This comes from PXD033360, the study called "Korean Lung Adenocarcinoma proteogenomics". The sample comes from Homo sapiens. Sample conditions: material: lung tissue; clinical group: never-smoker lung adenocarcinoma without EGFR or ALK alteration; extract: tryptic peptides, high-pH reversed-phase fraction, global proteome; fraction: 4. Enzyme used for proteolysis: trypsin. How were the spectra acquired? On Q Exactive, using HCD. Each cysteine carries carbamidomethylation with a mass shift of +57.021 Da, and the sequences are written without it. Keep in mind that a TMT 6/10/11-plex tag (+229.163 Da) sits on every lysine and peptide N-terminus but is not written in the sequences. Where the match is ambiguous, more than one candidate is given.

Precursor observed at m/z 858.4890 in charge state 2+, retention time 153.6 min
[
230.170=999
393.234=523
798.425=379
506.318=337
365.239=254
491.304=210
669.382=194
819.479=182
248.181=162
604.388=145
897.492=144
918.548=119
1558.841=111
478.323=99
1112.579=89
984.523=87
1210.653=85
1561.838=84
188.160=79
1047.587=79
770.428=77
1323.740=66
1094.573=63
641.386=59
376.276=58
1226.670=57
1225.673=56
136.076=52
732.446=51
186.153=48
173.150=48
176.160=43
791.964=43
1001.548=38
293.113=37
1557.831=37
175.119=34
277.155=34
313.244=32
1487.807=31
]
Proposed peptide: YLYEVSQLKD (fairly high, 90%)
Formula: C74[13C]8H128N14[15N]2O23 | Theoretical neutral mass: 1714.9547 Da | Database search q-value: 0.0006 | Source protein: Cytosolic non-specific dipeptidase (CNDP2, Q96KP4) | Organism: Homo sapiens | Cleavage: one end was not made by the enzyme | Residues whose order the peaks leave open: none
Fragment ions: y(2) = 491.30, y(3) = 604.39, y(4) = 732.45, y(5) = 819.48, y(6) = 918.55, y(7) = 1047.59, y(8) = 1210.65, y(9) = 1323.74, b(1) = 393.23, b(2) = 506.32, b(3) = 669.38, b(4) = 798.43, b(5) = 897.49, b(6) = 984.52, b(7) = 1112.58, b(8) = 1225.67, b(9)^2+ = 791.96, b(7)-H2O = 1094.57, a(1) = 365.24, a(2) = 478.32, a(3) = 641.39, a(4) = 770.43, int(LY) = 277.16, int(YE) = 293.11, imm Y = 136.08, cleaved tag = 230.17, b(8) isotope = 1226.67